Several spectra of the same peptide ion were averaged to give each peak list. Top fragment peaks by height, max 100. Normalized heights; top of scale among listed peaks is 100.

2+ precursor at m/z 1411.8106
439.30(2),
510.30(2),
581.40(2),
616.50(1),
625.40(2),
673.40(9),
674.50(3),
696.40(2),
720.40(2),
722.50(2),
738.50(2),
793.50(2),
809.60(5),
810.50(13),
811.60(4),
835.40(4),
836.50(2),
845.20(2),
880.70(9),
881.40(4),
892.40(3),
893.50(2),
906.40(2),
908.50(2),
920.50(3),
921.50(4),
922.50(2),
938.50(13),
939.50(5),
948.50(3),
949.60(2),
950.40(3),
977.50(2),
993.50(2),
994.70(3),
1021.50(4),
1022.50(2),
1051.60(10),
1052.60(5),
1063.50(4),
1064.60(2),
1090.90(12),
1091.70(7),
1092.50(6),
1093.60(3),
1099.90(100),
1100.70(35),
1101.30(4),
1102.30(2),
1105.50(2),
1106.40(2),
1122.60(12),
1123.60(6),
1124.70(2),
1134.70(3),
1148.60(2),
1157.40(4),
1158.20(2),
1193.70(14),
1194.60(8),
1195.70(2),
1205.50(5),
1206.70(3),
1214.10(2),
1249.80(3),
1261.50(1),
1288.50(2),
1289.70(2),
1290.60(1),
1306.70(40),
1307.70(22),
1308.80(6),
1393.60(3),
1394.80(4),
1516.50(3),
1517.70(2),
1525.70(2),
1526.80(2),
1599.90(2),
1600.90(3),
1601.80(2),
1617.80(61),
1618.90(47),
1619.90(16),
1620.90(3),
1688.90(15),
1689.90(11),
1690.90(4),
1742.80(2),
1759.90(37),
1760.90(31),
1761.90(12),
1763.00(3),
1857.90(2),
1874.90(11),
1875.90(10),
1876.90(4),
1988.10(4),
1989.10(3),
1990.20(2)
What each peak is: y6+ at 673.40, y7+ +H at 810.50, y8+ +Q at 938.50, y9+ +L at 1051.60, y10+ +A at 1122.60, y11+ +A at 1193.70, y12+ +I at 1306.70, y15+ +PVD at 1617.80, y15++ at 809.60, y16+ +A at 1688.90, y17+ +A at 1759.90, y17++ at 880.70, y18+ +D at 1874.90, y19+ +L at 1988.10, y19++ at 994.70, y21++ +PL at 1099.90, b5+ at 510.30, b6+ +D at 625.40, b8+ +PL at 835.40, b9+ +L at 948.50, b10+ +D at 1063.50, b11+ +A at 1134.70, y8-NH3+ at 921.50, y15-H2O+ at 1599.90, y15-NH3+ at 1600.90, y6+ isotope at 674.50, y7+ isotope at 811.60, b8+ isotope at 836.50, y8-NH3+ isotope at 922.50, y8+ isotope at 939.50, b9+ isotope at 949.60, y9+ isotope at 1052.60, b10+ isotope at 1064.60, y10+ isotope at 1123.60, y11+ isotope at 1194.60, y12+ isotope at 1307.70, y15-NH3+ isotope at 1601.80, y15+ isotope at 1618.90, y16+ isotope at 1689.90, y17+ isotope at 1760.90, y18+ isotope at 1875.90, y19+ isotope at 1989.10
Interpretation: LVLAIDPLLDAAPVDIAALQHGSLLQR
ID confidence: very strong
Mods: none; Molecular formula: C128H216N34O37; Intensity explained: 72%; Cleavages seen: 14 of 26; From protein: Pyridine nucleotide-disulfide oxidoreductase domain-containing protein 2 (Pyroxd2, Q68FT3); Residues: 169-195; Organism: Rattus norvegicus

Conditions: Organism(s): Rattus norvegicus. Fragmentation = CID. The fragment scans are low resolution (about ±0.5 m/z).